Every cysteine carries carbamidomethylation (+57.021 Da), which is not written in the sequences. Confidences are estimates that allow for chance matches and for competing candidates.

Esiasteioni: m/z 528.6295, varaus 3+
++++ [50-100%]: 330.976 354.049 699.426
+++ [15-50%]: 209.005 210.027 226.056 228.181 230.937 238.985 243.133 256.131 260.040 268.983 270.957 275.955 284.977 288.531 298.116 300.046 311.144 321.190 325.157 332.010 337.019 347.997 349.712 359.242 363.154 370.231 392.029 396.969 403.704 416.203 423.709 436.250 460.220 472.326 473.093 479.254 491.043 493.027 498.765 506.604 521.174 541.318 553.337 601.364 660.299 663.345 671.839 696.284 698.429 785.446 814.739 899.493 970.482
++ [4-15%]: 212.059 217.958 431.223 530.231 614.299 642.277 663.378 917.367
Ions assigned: 359.242 is y3 +IAR; 472.326 is y4 +L; 601.364 is y5 +E; 698.429 is y6 +P; 349.712 is y6++; 785.446 is y7 +S; 899.493 is y8 +N; 614.299 is y12-NH3++
Interpretation: IILGSNSNSPELIAR, probability 0.90
Modifications: none | Elemental formula: C68H118N20O23 | Theoretical neutral mass: 1582.8679 Da | Mass error: -0.8 ppm | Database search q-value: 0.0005 | Source protein: Required for respiratory growth protein 9, mitochondrial (RRG9, P40156) | Taxon: Saccharomyces cerevisiae | Observed mass: 1582.867 Da

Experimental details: Sample from Saccharomyces cerevisiae. The study asks how the Pet20-domain protein Mrx6, with Pet20 and Mam33, regulates mitochondrial DNA copy number in budding yeast through the Lon protease Pim1. Mitochondrial proteomes and immunoprecipitates from wild-type and mutant strains were analysed by LC-MS/MS to find proteins stabilised when the Mrx6-Pim1 interaction is lost. Sample details: material: mitochondria. The sample was digested using trypsin. Measured on impact II. Fragment m/z values are singly charged equivalents where a charge could be assigned, and as recorded otherwise.